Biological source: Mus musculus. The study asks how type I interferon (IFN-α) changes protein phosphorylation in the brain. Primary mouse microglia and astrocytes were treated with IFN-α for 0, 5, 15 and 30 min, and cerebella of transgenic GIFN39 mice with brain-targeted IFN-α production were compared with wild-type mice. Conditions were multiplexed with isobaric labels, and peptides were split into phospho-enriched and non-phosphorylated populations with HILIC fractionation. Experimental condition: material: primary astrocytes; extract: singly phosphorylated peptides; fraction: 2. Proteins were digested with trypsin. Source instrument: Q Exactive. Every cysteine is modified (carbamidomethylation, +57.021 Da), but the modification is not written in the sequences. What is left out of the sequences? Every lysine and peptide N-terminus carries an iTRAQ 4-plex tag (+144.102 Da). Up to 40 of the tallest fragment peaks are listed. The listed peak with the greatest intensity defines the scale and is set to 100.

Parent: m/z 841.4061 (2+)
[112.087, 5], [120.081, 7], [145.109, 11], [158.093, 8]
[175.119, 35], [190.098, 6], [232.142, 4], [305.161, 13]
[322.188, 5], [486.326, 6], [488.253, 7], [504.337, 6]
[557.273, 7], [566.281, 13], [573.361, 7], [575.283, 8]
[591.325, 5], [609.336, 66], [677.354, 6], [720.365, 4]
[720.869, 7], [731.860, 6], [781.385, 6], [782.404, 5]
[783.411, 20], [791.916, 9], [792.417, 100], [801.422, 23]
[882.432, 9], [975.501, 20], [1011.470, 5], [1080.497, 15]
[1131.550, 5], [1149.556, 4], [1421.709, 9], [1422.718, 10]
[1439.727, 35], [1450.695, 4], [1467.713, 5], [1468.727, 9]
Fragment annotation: immonium R-NH3 at 112.087, immonium F at 120.081, cleaved tag at 145.109, y1-NH3 at 158.093, y1 at 175.119, b1 at 232.142, y2-NH3 at 305.161, y2 at 322.188, b2-H2O at 486.326, b7-H3PO4 2+ at 488.253, b2 at 504.337, b3-H3PO4 at 573.361, b9-H3PO4 2+ at 575.283, y5-H2O at 591.325, y5 at 609.336, y7 at 781.385, precursor-H3PO4 2+ at 792.417, y8 at 882.432, b7-H3PO4 at 975.501, y9 at 1011.470, y10-H3PO4 at 1080.497, b9-H3PO4 at 1149.556
Interpretation: SKS(+79.97)ETGDSSIFR
Probability: 99%
Monoisotopic mass: 1680.7964 Da | Precursor mass error: +0.8 ppm | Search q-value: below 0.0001 | Source protein: Signal-induced proliferation-associated 1-like protein 1 (Sipa1l1, Q8C0T5) | Measured neutral mass: 1680.798 Da | Residues whose order the peaks leave open: G6-D7, S8-I10